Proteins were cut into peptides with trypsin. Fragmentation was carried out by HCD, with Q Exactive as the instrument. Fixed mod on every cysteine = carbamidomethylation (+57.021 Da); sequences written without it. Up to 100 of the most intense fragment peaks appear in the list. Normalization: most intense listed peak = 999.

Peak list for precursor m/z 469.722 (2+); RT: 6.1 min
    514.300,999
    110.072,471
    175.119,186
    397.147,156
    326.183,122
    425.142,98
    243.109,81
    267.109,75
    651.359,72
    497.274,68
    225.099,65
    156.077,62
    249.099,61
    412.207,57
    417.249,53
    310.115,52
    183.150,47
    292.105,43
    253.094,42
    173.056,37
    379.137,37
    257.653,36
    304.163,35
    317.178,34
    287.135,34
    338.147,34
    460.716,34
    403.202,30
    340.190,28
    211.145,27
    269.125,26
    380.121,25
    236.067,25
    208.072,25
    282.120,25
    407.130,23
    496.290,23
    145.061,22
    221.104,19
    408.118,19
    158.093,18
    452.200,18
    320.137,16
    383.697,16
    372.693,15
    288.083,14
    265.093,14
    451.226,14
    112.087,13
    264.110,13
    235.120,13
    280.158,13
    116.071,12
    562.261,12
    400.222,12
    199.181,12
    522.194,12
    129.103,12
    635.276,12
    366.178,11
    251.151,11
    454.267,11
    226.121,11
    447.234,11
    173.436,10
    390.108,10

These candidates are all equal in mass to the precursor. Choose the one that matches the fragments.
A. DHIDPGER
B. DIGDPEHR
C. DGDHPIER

The peptide is DGDHPIER (C).

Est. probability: 0.99
Identified fragments: 514.300 is y4; 110.072 is imm(H); 175.119 is y1; 397.147 is a4; 326.183 is y5²⁺; 425.142 is b4; 651.359 is y5; 497.274 is y4-NH3; 225.099 is int(DH-CO); 412.207 is y7²⁺; 417.249 is y3; 310.115 is int(GDH); 183.150 is int(PI-CO); 253.094 is int(DH); 173.056 is b2; 257.653 is y4²⁺; 304.163 is y2; 317.178 is y5-H2O²⁺; 287.135 is y2-NH3; 460.716 is p-H2O²⁺; 403.202 is y7-H2O²⁺; 340.190 is int(PIE); 211.145 is int(PI); 407.130 is b4-H2O; 496.290 is y4-H2O; 145.061 is a2; 158.093 is y1-NH3; 383.697 is y6²⁺; 288.083 is b3; 112.087 is imm(R-NH3); 235.120 is int(HP); 400.222 is y3-NH3; 522.194 is b5; 635.276 is b6